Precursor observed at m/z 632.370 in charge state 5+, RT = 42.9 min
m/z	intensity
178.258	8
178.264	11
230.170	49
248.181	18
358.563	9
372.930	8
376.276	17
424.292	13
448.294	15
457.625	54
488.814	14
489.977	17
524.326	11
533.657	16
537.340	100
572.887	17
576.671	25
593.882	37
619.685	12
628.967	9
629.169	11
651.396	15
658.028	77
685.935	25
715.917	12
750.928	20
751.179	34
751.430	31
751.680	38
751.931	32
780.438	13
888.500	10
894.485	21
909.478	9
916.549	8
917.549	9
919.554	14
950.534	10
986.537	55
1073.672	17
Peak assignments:
- 376.276: y1
- 424.292: y3^2+
- 488.814: y4^2+
- 1073.672: y5
- 537.340: y5^2+
- 358.563: y5^3+
- 593.882: y6^2+
- 651.396: y7^2+
- 715.917: y8^2+
- 780.438: y9^2+
- 894.485: y11^2+
- 572.887: b4^2+
- 685.935: b6^2+
- 457.625: b6^3+
- 489.977: b7^3+
- 533.657: b8^3+
- 576.671: b9^3+
- 619.685: b10^3+
- 986.537: b11^2+
- 658.028: b11^3+
- 628.967: prec-NH3^5+
- 230.170: tag ion
- 629.169: prec-NH3^5+ isotope
Top candidate: (+229.16)-K(+229.16)EAK(+229.16)PEPMEEDLPENK(+229.16)K(+229.16)
Chance of being right: 99%
Molecular formula: C126[13C]20H242N27[15N]5O41S | Intensity explained: 69% | Neutral mass: 3156.814 Da | Order not fixed by the main ion series: K1-K4, P5-E6, N15-K16

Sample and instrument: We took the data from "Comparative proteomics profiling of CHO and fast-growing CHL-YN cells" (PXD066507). The sample analysed here came from Cricetulus griseus. The enzyme used for digestion was trypsin. Data were collected with HCD fragmentation on Orbitrap Fusion Lumos.